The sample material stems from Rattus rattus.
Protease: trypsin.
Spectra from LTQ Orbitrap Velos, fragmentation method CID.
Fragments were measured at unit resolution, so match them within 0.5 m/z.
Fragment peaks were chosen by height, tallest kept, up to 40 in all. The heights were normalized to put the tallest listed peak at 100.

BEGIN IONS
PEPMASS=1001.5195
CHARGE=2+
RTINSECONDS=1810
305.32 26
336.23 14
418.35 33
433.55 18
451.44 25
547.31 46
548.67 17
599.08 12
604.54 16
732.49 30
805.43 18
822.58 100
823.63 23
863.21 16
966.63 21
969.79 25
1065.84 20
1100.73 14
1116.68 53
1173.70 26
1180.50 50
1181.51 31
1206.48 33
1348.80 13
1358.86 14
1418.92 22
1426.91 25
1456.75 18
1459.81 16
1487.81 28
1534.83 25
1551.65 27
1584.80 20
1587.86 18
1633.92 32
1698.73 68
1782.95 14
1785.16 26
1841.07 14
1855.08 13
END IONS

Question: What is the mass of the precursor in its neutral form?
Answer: That works out to 2001.024 Da: (m/z − 1.00728) × 2.

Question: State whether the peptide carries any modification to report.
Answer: Modified: yes (an iTRAQ 8-plex tag on the N-terminus, oxidation on M5 and an iTRAQ 8-plex tag on K13).

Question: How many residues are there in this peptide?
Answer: The peptide has 13 residues.

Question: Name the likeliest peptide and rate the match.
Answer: [iTRAQ8plex]-LEGQM[Oxidation]GEDGNSIK[iTRAQ8plex], very high

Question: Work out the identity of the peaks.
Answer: 418.35: b1; 433.55: y1-H2O; 451.44: y1; 547.31: b2; 604.54: b3; 732.49: b4; 805.43: y5-NH3; 822.58: y5; 823.63: y5 isotope; 1180.50: b8; 1181.51: b8 isotope; 1534.83: b12-NH3; 1551.65: b12; 1584.80: y12